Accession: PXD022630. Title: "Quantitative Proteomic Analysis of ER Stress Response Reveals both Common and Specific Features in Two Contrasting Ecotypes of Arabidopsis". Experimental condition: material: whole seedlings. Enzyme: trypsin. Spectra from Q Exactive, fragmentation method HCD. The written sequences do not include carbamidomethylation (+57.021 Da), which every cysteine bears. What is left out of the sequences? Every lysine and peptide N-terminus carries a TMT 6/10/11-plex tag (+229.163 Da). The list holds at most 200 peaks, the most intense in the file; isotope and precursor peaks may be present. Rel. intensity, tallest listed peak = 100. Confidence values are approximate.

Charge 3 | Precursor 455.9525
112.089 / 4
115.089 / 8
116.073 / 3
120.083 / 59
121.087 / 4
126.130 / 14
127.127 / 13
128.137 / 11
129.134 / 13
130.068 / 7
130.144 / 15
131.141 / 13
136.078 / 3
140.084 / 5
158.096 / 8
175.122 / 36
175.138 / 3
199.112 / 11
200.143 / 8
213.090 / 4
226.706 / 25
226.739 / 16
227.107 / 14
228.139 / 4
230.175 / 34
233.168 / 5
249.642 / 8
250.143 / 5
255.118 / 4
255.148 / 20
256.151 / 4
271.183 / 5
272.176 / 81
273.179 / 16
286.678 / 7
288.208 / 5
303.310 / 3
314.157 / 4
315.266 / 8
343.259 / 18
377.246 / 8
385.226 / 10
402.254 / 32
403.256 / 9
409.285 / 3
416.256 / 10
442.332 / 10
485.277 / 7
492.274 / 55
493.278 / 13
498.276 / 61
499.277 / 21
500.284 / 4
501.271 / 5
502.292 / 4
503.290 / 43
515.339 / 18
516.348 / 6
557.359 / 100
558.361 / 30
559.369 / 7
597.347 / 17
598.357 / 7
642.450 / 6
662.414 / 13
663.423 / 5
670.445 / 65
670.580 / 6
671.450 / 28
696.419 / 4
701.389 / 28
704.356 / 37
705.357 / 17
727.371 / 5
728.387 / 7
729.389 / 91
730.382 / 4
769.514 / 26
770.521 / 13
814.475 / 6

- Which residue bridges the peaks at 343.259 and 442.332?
  Between the peaks lies a gap of 99.073, matching valine (V), for which the residue mass is 99.068.

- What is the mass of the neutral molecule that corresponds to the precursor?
  Taking the proton mass 1.00728 off the m/z and then multiplying by 3 gives 1364.836 Da.

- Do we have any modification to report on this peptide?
  No reportable modification.

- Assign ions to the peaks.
  175.12 (y1 +R); 272.18 (y2 +P); 498.28 (y4 +PE); 249.64 (y4 2+); 597.35 (y5 +V); 696.42 (y6 +V); 343.26 (b1 +L); 442.33 (b2 +V); 557.36 (b3 +D); 670.45 (b4 +L); 769.51 (b5 +V); 158.10 (y1-NH3); 255.15 (y2-NH3); 315.27 (a1); 642.45 (a4); 199.11 (int PE-CO); 227.11 (int PE); 409.29 (int LVVP); 112.09 (imm(R-NH3)); 230.18 (intact tag); 126.13 (reporter ion); 127.13 (reporter ion); 128.14 (reporter ion); 129.13 (reporter ion); 130.14 (reporter ion); 131.14 (reporter ion); 250.14 (y4 2+ 13C); 256.15 (y2-NH3 13C); 273.18 (y2 13C); 499.28 (y4 13C); 500.28 (y4 13C2); 558.36 (b3 13C); 559.37 (b3 13C2); 598.36 (y5 13C); 671.45 (b4 13C); 770.52 (b5 13C)

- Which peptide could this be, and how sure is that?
  1) LVDLVVPEPR: 99%